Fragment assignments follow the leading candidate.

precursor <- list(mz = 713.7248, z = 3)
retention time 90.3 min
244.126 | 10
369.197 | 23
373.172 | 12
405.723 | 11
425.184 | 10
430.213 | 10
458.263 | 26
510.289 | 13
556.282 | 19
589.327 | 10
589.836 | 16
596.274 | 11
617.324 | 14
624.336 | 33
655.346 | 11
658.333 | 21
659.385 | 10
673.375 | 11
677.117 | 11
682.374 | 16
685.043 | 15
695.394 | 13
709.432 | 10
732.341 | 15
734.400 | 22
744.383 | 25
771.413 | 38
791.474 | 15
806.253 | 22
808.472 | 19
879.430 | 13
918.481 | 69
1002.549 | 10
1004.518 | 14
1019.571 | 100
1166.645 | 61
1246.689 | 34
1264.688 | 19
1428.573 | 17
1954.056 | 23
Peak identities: {"b3": 244.13, "y3": 369.20, "int. SGLD": 373.17, "y9^2+": 510.29, "y12-17^2+": 682.37, "y6": 695.39, "y13^2+": 734.40, "y7": 808.47, "y9-17": 1002.55, "y9": 1019.57, "y10": 1166.65}
Suggested sequence: VSGLDSLSTLFPNLNVIHGR
Estimated confidence: 90%
Mods: none
Formula: C95H155N27O29
Calculated monoisotopic mass: 2138.1484 Da
Precursor error: +1.9 ppm
Share of listed intensity explained: 35%
Precursor neutral mass: 2138.153 Da
Order taken from the database: V1-G3, L4-L7, S8-L10, P12-N13, N15-I17, H18-R20

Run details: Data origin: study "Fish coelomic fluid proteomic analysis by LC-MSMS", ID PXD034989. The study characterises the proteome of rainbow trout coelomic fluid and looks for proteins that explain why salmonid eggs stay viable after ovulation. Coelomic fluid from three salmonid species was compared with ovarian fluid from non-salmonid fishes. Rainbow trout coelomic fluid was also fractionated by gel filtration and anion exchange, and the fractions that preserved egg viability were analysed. The protein sample was treated with trypsin for digestion. Measured on timsTOF Pro.